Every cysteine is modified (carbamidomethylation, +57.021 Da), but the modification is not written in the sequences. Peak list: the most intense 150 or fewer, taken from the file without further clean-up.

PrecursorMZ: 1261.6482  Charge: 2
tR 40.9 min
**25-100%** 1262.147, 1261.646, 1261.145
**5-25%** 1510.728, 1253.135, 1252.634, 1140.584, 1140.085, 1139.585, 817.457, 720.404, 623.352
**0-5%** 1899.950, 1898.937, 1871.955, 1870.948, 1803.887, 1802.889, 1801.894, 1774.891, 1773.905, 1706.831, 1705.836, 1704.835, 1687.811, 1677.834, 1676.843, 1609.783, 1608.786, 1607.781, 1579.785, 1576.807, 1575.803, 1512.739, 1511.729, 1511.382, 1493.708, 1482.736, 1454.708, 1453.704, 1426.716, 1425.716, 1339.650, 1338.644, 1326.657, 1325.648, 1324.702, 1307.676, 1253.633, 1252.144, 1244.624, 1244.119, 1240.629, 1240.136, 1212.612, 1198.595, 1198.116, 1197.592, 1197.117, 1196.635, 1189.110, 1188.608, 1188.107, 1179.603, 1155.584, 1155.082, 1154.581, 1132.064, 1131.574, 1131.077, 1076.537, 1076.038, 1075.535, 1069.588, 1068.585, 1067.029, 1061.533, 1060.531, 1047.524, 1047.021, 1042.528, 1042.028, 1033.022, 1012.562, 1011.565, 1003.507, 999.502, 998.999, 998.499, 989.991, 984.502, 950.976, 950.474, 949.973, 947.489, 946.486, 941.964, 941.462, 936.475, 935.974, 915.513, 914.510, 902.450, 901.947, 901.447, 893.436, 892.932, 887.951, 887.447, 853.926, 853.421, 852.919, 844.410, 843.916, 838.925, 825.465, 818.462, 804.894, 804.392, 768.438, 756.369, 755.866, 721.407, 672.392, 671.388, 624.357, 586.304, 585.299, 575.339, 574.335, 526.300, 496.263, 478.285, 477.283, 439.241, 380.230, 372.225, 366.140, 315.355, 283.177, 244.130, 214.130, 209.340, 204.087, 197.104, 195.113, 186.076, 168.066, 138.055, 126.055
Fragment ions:
- prec^2+i, 1261.646
- prec^2, 1261.145
- prec^2+2i, 1262.147
- b23^2+i, 1140.085
- b23^2, 1139.585
- prec-NH3^2+i, 1253.135
- prec-NH3^2, 1252.634
- y7, 720.404
- y8, 817.457
- b15, 1510.728
- y6, 623.352
- b23^2+2i, 1140.584
- b19^2+i, 950.474
- b18^2, 901.447
- b15+i, 1511.729
- prec-NH3^2+2i, 1253.633
- b19^2, 949.973
- b18^2+i, 901.947
- PPPGK internal, 477.283
- b16, 1607.781
- b17^2, 852.919
- PPGK internal, 380.230
- PPPPGK internal, 574.335
- y10, 1011.565
- b14, 1453.704
- y9, 914.510
- b17, 1704.835
- b17^2+i, 853.421
- y8+i, 818.462
- y11, 1068.585
- b20^2+i, 998.999
- b16+i, 1608.786
- b20^2, 998.499
- b18, 1801.894
- b12, 1197.592
- b14+i, 1454.708
- y7+i, 721.407
- b17+i, 1705.836
- b18+i, 1802.889
- b16^2, 804.392
- b13, 1325.648
- y6+i, 624.357
- y23^2+i, 1155.082
- y2, 244.130
- b2, 214.130
- b9, 946.486
- b19, 1898.937
- prec-H2O^2, 1252.144
- b23-NH3^2+i, 1131.574
- b19^2+2i, 950.976
- y10+i, 1012.562
- b5, 496.263
- b19+i, 1899.950
- b24^2+i, 1188.608
- b23-NH3^2, 1131.077
- y11+i, 1069.588
- y9+i, 915.513
- b2-NH3, 197.104
- b24^2, 1188.107
- b15+2i, 1512.739
- b16^2+i, 804.894
- a17, 1676.843
- b18-NH3^2, 892.932
- b19-NH3^2, 941.462
- b19-NH3^2+i, 941.964
- b12+i, 1198.595
- b22^2+i, 1076.038
- a14, 1425.716
- b22^2, 1075.535
- y5, 526.300
- b17-NH3^2, 844.410
- b18^2+2i, 902.450
- PGK internal, 283.177
- b20^2+2i, 999.502
- y23^2, 1154.581
- y12, 1196.635
- b11, 1060.531
- b18-NH3^2+i, 893.436
- a15, 1482.736
- b4, 439.241
- b15^2, 755.866
- y23^2+2i, 1155.584
- a19, 1870.948
- b9+i, 947.489
- y16, 1575.803
- a19+i, 1871.955
- y3, 372.225
- b10, 1003.507
- PPPPGK internal+i, 575.339
- b17+2i, 1706.831
- y13, 1324.702
- b18+2i, 1803.887
- b17-H2O^2, 843.916
- b15-NH3, 1493.708
- b24^2+2i, 1189.110
- b17^2+2i, 853.926
- b15^2+i, 756.369
- b20-NH3^2, 989.991
- b13+i, 1326.657
- y13-NH3, 1307.676
- b16+2i, 1609.783
- PPPGK internal+i, 478.285
- y21^2+i, 1042.528
- b22-NH3^2, 1067.029
- y21^2, 1042.028
- y16+i, 1576.807
- b17-NH3, 1687.811
- a17+i, 1677.834
- PP internal, 195.113
- b22^2+2i, 1076.537
- a16, 1579.785
- b21^2, 1047.021
- a14+i, 1426.716
- b11+i, 1061.533
- b21^2+i, 1047.524
Best candidate: GRPQGPPQQGGHQQGPPPPPPGKPQ via the M+1 peak [90%]
PTMs: none
Molecular formula: C110H169N37O32
Neutral mass: 2521.282 Da (M+1 peak)
Order not fixed by the main ion series: G1-R2, P3-Q4, P6-Q9

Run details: Derived from Homo sapiens. Experimental condition: material: stimulated saliva; extract: LysC and trypsin digest; method: nano-LC C18 reversed phase, Q Exactive HF, top12 DDA HCD. The peptide ions were fragmented by HCD.